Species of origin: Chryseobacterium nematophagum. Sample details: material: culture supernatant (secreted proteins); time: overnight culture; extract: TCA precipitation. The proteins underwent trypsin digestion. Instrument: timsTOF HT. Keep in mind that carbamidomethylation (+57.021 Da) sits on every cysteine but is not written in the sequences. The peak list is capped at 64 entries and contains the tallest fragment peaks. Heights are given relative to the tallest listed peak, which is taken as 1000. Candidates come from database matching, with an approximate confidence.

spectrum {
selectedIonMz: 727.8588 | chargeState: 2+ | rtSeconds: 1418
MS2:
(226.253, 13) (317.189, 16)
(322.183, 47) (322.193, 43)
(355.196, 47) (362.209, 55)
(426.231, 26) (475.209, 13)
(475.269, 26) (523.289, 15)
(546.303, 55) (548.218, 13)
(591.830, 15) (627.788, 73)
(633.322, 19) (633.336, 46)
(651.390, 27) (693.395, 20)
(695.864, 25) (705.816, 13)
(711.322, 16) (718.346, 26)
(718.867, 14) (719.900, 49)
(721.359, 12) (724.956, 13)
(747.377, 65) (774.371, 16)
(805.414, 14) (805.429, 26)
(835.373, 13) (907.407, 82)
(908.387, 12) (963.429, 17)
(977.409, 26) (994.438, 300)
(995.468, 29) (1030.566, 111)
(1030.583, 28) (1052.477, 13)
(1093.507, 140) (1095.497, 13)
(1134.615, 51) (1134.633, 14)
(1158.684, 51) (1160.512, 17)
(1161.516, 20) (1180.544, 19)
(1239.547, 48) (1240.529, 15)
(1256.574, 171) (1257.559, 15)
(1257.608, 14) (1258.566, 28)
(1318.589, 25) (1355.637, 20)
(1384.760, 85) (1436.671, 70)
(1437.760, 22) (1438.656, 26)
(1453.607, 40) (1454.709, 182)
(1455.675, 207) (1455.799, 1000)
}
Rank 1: VVYVSCNSATQAR
Estimated probability: 0.99
Monoisotopic mass: 1453.6984 Da
Backbone bonds with an ion: 9 of 12
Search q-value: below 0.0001
Protein match: 23S rRNA (Uracil(1939)-C(5))-methyltransferase RlmD (rlmD, A0A3M7TJ35)
Location: 421-433
Species: Chryseobacterium nematophagum
Precursor neutral mass: 1453.703 Da
Explained peaks:
b3 362.209
y4 475.269
y5 546.303
y6 633.336
y7 747.377
y8 907.407
b9-NH3 963.429
y9-NH3 977.409
y9 994.438
y10 1093.507
y11-NH3 1239.547
y11 1256.574
y12 1355.637
p 1454.709